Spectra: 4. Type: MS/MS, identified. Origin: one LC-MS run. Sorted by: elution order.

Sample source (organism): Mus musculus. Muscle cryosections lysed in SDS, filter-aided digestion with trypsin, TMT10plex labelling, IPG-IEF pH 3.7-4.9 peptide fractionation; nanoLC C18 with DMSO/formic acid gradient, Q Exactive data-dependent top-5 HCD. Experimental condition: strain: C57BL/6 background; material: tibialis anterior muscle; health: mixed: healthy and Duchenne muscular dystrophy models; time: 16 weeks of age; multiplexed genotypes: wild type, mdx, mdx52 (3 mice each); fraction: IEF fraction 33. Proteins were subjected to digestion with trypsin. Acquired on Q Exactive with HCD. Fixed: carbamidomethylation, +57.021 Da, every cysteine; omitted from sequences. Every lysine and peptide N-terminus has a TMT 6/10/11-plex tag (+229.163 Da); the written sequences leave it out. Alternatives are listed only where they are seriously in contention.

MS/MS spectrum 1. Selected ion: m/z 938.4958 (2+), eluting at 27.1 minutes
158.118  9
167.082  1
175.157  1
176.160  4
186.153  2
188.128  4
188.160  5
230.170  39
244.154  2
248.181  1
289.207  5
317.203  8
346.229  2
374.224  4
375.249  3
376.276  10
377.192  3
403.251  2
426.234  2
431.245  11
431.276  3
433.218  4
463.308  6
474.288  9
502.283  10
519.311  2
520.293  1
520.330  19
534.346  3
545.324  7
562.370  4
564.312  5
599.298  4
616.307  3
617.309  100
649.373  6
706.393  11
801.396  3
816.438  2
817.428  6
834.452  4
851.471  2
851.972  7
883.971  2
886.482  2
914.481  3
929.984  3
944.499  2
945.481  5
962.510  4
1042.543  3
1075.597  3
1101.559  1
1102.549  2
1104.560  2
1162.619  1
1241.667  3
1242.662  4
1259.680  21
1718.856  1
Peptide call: SGGADPSLQQGEGSK (firm)
Matched intensity: 79%; Measured neutral mass: 1874.977 Da
Identified fragments: b5 (617.31); intact tag (230.17); y10 (1259.68); y3 (520.33); b3 (431.25); y5 (706.39); b4 (502.28); y1 (376.28); a4 (474.29); b1 (317.20); y4 (649.37); y6-NH3 (817.43); y2 (463.31); a1 (289.21); y7-NH3 (945.48); b2 (374.22); y6 (834.45); b5-H2O (599.30); y7 (962.51); y10-NH3 (1242.66); b7 (801.40); y8 (1075.60); prec-NH3 2+ (929.98); y10-H2O (1241.67); b8 (914.48); b9 (1042.54); a8 (886.48); y6-H2O (816.44); a3 (403.25); y7-H2O (944.50); internal PSLQ (426.23); a2 (346.23); y9 (1162.62)

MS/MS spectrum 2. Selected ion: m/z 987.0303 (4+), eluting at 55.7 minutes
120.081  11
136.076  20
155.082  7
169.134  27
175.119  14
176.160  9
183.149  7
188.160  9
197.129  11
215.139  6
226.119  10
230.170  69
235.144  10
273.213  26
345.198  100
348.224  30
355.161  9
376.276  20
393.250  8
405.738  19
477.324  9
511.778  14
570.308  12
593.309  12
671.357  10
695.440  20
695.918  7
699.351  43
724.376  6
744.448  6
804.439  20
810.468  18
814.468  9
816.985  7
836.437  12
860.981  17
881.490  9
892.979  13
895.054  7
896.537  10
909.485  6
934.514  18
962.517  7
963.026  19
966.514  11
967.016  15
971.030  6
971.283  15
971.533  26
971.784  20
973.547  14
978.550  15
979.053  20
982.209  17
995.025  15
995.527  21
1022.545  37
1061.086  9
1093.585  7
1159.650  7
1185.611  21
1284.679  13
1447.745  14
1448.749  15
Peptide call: DPQEPIM[+15.9949]KEEIFGPVLTVYVYPDDKYR (firm)
Matched intensity: 70%; Measured neutral mass: 3944.092 Da
Identified fragments: b1 (345.20); intact tag (230.17); b4 (699.35); y6 (1022.55); y3 2+ (348.22); internal PV-CO (169.13); prec-CH4SO 4+ 13C2 (971.53); y7 (1185.61); b13 2+ 13C (995.53); y3 (695.44); imm. Y (136.08); prec-CH4SO 4+ 13C3 (971.78); y4 2+ (405.74); y4 (810.47); prec-CH4SO 4+ 13C (971.28); y9 13C (1448.75); b12 2+ 13C (967.02); b13 2+ (995.03); y1 (175.12); y9 (1447.75); y6 2+ (511.78); b11 2+ (892.98); y8 (1284.68); y7 2+ (593.31); b3 (570.31); b10 2+ (836.44); internal PV (197.13); imm. F (120.08); b12 2+ (966.51); internal PQ (226.12); a4 (671.36); internal PQE (355.16); a6 (881.49); internal GP (155.08); internal LT (215.14); prec-CH4SO 4+ (971.03); y9 2+ (724.38); b6 (909.49)

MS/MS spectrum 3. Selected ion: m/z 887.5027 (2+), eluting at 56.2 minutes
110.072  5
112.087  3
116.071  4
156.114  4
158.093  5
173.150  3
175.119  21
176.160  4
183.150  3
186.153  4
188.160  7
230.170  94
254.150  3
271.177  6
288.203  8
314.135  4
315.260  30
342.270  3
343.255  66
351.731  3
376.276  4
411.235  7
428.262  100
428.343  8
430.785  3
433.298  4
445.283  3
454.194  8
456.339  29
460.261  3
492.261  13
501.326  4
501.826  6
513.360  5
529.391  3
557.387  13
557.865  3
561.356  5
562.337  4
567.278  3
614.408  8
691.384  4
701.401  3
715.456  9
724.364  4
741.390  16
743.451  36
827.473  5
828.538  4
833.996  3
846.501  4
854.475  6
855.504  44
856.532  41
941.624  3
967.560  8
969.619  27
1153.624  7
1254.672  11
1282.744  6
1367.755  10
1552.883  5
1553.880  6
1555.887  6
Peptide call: LLTGELLPTDGM[+15.9949]IR (firm)
Matched intensity: 82%; Measured neutral mass: 1772.991 Da
Identified fragments: y4-CH4SO (428.26); intact tag (230.17); b1 (343.26); prec-CH4SO 2+ (855.50); b6 (856.53); b5 (743.45); a1 (315.26); b2 (456.34); b7 (969.62); y1 (175.12); y7-CH4SO (741.39); b3 (557.39); y4 (492.26); y12-CH4SO (1254.67); y13-CH4SO (1367.76); a5 (715.46); b4 (614.41); y9-CH4SO (967.56); y2 (288.20); a2 (428.34); y11-CH4SO (1153.62); y2-NH3 (271.18); y8-CH4SO (854.48); b10 (1282.74); y1-NH3 (158.09); internal PTD (314.14); a6 (828.54); a7 (941.62); a3 (529.39); imm. R-NH3 (112.09)

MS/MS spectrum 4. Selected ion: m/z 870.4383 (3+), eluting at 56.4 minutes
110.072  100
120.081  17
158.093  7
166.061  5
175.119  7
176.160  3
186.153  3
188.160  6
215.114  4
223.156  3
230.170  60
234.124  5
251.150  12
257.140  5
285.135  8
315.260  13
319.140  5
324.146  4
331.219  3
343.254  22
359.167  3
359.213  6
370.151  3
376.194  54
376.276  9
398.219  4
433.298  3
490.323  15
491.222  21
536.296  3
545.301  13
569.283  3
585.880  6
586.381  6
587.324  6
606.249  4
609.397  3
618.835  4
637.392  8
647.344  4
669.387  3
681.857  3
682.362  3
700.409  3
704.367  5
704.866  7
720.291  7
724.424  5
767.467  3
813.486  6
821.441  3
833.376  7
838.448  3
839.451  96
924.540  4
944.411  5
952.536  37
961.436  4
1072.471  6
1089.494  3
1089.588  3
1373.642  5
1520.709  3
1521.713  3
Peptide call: IFFSDIHFGNIQQINDDGSGR (firm)
Matched intensity: 86%; Measured neutral mass: 2608.293 Da
Identified fragments: imm. H (110.07); b5 (839.45); intact tag (230.17); y4 (376.19); b6 (952.54); b1 (343.25); y5 (491.22); imm. F (120.08); b2 (490.32); b7 2+ (545.30); a1 (315.26); internal IH (251.15); b3 (637.39); internal HF (285.14); y7 (720.29); y1 (175.12); y8 (833.38); y1-NH3 (158.09); b10 2+ 13C (704.87); y10-NH3 (1072.47); internal HF-CO (257.14); b4 (724.42); y13 (1373.64); b10 2+ (704.37); y9-NH3 (944.41); internal FGN (319.14); internal IHF (398.22); a6 (924.54); b8 2+ (618.84); y6 (606.25); y2-NH3 (215.11); b9 2+ (647.34); y9 (961.44); y14 13C (1521.71); y14 (1520.71); a3 (609.40); internal IH-CO (223.16); b7-H2O 2+ (536.30); y10 (1089.49); b7 (1089.59); y4-NH3 (359.17); b5-H2O (821.44)